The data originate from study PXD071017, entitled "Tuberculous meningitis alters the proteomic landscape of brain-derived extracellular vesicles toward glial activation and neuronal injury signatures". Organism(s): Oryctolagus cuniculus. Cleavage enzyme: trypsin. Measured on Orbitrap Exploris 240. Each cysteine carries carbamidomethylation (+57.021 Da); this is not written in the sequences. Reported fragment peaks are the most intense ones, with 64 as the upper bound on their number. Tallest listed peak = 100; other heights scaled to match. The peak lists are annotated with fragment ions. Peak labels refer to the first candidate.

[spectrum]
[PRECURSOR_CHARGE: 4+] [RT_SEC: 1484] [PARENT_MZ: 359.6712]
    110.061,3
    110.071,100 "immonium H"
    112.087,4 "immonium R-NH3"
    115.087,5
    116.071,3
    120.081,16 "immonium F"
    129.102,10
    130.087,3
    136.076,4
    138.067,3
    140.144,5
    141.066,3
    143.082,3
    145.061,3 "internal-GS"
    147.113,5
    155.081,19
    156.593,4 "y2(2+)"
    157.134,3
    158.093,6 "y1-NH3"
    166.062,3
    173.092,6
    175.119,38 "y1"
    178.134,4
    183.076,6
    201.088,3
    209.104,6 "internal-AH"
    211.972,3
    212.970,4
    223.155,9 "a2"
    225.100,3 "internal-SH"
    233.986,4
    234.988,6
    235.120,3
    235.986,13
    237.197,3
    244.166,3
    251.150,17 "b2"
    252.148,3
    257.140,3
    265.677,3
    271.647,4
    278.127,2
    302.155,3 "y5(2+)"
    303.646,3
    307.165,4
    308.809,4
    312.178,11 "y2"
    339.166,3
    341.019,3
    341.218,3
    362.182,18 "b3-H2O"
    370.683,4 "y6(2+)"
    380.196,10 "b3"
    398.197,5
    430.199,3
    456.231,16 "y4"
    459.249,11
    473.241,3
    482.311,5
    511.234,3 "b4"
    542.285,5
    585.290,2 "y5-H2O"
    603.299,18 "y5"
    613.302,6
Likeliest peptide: HLEMNAHFGSHR (0.99)
Mods: none
Elemental formula: C61H90N22O17S
Calculated mass: 1434.6575 Da
Error: -1.3 ppm
Share of listed intensity explained: 59%
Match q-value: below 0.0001
Taxon: Oryctolagus cuniculus
Observed mass: 1434.656 Da